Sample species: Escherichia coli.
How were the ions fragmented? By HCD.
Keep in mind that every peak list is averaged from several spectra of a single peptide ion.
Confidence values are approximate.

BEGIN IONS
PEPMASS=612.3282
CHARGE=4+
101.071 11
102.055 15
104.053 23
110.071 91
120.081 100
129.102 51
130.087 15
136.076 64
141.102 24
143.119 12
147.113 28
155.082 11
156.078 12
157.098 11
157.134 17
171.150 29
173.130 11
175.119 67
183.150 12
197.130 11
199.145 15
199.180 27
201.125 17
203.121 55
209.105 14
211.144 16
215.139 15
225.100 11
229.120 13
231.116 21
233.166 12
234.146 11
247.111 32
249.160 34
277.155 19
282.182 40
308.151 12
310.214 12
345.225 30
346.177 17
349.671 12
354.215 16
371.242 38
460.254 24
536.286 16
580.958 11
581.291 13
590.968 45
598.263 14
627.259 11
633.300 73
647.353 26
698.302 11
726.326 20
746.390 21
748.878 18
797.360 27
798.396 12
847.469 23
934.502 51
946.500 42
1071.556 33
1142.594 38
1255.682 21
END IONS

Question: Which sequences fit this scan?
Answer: VVM[Oxidation]HDQAPALIIAHSTVFEPVR
Probability correct: 99%

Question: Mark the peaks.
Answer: 101.071 = immonium Q | 102.055 = immonium E | 104.053 = immonium M | 110.071 = immonium H | 120.081 = immonium F | 171.150 = a2+ | 173.130 = int. TV-CO | 175.119 = y1+ | 197.130 = int. PV | 199.145 = b2+ | 201.125 = int. TV | 209.105 = int. AH | 225.100 = int. HS | 247.111 = int. VM[Oxidation] | 282.182 = b3-CH4SO+ | 346.177 = b3+ | 354.215 = y3-NH3+ | 371.242 = y3+ | 536.286 = y9++ | 598.263 = b5+ | 647.353 = y5+ | 726.326 = b6+ | 797.360 = b7+ | 847.469 = y7+ | 934.502 = y8+ | 1071.556 = y9+ | 1142.594 = y10+ | 1255.682 = y11+

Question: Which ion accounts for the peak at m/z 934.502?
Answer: The peak at m/z 934.502 is y8+: the last 8 residues (STVFEPVR), charge 1+.

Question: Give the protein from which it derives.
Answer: Dipeptide-binding protein (dppA, P23847), residues 492 to 513.

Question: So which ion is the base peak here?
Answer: The peak at m/z 120.081 is the ion immonium F, which here means the immonium ion of phenylalanine.